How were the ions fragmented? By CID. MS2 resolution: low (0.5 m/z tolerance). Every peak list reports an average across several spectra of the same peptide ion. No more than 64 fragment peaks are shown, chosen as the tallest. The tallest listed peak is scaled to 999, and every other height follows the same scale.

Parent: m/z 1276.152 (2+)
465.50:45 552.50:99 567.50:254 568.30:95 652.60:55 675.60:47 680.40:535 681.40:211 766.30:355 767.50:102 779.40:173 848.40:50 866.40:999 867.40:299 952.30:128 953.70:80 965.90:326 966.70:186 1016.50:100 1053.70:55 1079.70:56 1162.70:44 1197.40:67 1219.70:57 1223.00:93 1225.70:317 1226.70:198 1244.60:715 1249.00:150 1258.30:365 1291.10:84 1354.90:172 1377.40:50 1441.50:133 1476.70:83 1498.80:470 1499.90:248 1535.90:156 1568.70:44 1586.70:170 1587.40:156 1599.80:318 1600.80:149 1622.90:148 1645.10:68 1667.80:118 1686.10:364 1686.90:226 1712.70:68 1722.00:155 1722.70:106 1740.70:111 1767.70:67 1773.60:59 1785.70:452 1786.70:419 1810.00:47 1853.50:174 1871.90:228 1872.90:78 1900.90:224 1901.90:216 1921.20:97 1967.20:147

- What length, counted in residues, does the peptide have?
  It has 23 residues.

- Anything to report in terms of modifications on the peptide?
  Yes, it is modified: oxidation on M14.

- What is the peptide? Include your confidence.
  1. IPLIDVDGETGSEM(ox)IVSVLTQYR (0.99)

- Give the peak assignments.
  552.50: b5, 567.50: y4, 680.40: y5, 681.40: y5 iso1, 766.30: b7, 779.40: y6, 848.40: y7-H2O, 866.40: y7, 867.40: y7 iso1, 952.30: b9, 965.90: y8, 1053.70: b10, 1197.40: b12, 1219.70: y22 2+, 1225.70: y10, 1226.70: y10 iso1, 1354.90: y11, 1498.80: y13, 1499.90: y13 iso1, 1568.70: b15-H2O, 1586.70: b15, 1599.80: y14, 1600.80: y14 iso1, 1667.80: b16-H2O, 1686.10: b16, 1686.90: b16 iso1, 1767.70: y16-H2O, 1785.70: y16, 1786.70: y16 iso1, 1871.90: b18, 1872.90: b18 iso1, 1900.90: y17, 1901.90: y17 iso1, 1967.20: b19-H2O

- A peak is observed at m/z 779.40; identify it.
  At m/z 779.40 the ion is y6, which denotes the last 6 residues (VLTQYR), charge 1+.

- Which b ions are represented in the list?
  b5, b7, b9, b10, b12, b15, b16 and b18.